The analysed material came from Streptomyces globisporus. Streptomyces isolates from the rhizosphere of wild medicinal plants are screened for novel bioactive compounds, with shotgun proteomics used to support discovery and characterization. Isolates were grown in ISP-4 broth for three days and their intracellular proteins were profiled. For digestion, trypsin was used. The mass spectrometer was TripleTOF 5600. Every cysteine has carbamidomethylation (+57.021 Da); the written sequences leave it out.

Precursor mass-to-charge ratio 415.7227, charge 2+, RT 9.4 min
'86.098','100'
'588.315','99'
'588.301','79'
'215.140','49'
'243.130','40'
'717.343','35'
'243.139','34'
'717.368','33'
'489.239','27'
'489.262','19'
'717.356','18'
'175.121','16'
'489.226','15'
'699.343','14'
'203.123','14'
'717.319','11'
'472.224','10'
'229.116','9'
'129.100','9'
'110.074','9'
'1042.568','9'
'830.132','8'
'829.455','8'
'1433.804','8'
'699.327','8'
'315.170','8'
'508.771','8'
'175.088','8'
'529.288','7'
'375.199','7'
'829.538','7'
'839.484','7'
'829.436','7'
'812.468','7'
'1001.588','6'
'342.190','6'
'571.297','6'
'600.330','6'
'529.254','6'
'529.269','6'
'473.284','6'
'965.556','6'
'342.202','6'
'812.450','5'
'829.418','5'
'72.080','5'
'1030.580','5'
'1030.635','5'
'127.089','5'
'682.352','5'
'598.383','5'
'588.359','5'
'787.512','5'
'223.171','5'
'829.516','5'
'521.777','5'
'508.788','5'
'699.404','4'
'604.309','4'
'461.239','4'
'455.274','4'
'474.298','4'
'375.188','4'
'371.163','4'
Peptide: IEVNAER, 0.99
Theoretical neutral mass: 829.4294 Da | Mass error: +1.8 ppm | Backbone bonds with an ion: 5 of 6 | Species: Streptomyces globisporus | Precursor neutral mass: 829.431 Da | Residues whose order the peaks leave open: A5-E6
Fragment assignments: 175.12 [y1] | 375.20 [y3] | 489.24 [y4] | 588.32 [y5] | 717.36 [y6] | 243.13 [b2] | 342.20 [b3] | 472.22 [y4-NH3] | 699.34 [y6-H2O] | 215.14 [a2] | 72.08 [V immonium] | 86.10 [L/I immonium]